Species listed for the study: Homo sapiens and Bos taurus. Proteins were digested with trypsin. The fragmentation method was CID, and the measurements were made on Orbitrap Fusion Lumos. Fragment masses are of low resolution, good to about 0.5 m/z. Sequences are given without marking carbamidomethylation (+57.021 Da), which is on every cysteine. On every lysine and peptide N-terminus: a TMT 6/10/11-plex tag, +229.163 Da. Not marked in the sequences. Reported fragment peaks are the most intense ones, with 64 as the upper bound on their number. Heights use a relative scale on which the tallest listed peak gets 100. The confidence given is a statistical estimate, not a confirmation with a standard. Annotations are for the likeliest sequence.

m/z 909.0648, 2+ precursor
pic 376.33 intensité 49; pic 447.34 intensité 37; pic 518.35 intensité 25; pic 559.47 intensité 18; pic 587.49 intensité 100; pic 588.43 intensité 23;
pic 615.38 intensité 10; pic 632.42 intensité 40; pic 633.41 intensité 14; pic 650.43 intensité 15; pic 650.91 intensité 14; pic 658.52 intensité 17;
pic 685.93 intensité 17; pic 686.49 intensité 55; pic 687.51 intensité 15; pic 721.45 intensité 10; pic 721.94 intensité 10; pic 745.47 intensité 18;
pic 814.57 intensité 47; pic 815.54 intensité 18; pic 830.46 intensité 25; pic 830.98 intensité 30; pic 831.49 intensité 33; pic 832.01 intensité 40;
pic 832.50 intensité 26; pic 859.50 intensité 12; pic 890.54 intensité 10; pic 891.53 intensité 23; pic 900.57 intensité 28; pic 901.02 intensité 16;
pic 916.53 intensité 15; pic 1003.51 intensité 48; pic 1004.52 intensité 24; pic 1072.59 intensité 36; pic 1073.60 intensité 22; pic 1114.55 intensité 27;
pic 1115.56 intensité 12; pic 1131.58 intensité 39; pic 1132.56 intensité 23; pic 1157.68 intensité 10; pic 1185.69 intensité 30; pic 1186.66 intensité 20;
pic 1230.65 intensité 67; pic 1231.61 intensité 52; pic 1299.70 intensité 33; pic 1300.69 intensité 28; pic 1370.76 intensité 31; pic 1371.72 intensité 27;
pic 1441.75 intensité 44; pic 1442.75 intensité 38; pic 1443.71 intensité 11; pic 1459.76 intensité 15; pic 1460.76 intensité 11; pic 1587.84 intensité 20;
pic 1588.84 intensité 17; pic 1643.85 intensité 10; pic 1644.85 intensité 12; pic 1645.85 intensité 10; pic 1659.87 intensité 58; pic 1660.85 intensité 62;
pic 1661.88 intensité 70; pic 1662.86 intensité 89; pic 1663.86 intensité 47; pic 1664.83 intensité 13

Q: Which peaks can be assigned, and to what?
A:
376.33	y1
447.34	y2
518.35	y3
632.42	y4
745.47	y5
859.50	y6
916.53	y7
1003.51	y8
1131.58	y9
1230.65	y10
587.49	b1
686.49	b2
814.57	b3
1072.59	b6
1185.69	b7
1299.70	b8
650.43	b8^2+
1370.76	b9
685.93	b9^2+
1441.75	b10
721.45	b10^2+
615.38	y4-NH3
1114.55	y9-NH3
559.47	a1
658.52	a2
1157.68	a7
588.43	b1 M+1
633.41	y4 M+1
687.51	b2 M+1
815.54	b3 M+1
1004.52	y8 M+1
1073.60	b6 M+1
1115.56	y9-NH3 M+1
1132.56	y9 M+1
1186.66	b7 M+1
1231.61	y10 M+1
1300.69	b8 M+1
1371.72	b9 M+1
1442.75	b10 M+1

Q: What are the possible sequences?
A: KVQSGNINAAK 99%

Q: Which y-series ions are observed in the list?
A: y1, y2, y3, y4, y5, y6, y7, y8, y9 and y10.

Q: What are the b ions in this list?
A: b1, b2, b3, b6, b7, b8, b9 and b10.

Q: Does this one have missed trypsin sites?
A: 1, C-terminal to K1.

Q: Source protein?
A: T-complex protein 1 subunit gamma (CCT3, P49368, Homo sapiens), residues 21 to 31 (shared; other genes: 1).